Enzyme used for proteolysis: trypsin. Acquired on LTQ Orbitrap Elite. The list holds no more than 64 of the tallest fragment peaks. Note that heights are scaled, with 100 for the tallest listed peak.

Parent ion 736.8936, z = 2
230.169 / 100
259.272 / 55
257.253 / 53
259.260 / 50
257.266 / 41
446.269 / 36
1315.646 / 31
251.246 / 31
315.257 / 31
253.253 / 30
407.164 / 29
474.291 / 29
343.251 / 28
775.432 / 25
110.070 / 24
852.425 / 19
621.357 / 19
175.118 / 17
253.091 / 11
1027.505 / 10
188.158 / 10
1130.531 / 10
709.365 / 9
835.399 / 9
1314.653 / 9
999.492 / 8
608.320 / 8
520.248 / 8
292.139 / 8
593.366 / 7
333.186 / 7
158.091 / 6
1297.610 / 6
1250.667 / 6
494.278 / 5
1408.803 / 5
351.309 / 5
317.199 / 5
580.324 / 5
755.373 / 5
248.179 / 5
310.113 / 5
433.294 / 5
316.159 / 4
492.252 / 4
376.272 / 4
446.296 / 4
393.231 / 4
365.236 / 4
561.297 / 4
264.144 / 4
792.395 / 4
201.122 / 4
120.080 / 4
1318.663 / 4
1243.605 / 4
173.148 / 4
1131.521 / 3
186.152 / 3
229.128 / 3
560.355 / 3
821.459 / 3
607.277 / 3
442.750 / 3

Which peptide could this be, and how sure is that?
(+229.16)-IMFPGHDLSAR
Certainty: high
Not ruled out: none close

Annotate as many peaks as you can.
imm. H (110.070) | imm. F (120.080) | y1-NH3+ (158.091) | y1+ (175.118) | y2-NH3+ (229.128) | whole tag (230.169) | int PGH (292.139) | int GHD (310.113) | a1+ (315.257) | y3-NH3+ (316.159) | y3+ (333.186) | b1+ (343.251) | int PGHD (407.164) | y4+ (446.269) | a2+ (446.296) | b2+ (474.291) | int PGHDL (520.248) | y5+ (561.297) | a3+ (593.366) | int PGHDLS (607.277) | b3+ (621.357) | y7+ (755.373) | b5+ (775.432) | y8-NH3+ (835.399) | y8+ (852.425) | y9+ (999.492) | y10+ (1130.531)

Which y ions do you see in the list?
y1, y3, y4, y5, y7, y8, y9 and y10.

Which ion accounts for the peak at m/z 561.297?
m/z 561.297 represents y5+, namely the last 5 residues (DLSAR), charge 1+.

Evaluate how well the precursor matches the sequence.
The calculated m/z is 736.8977, so the error is -5.6 ppm.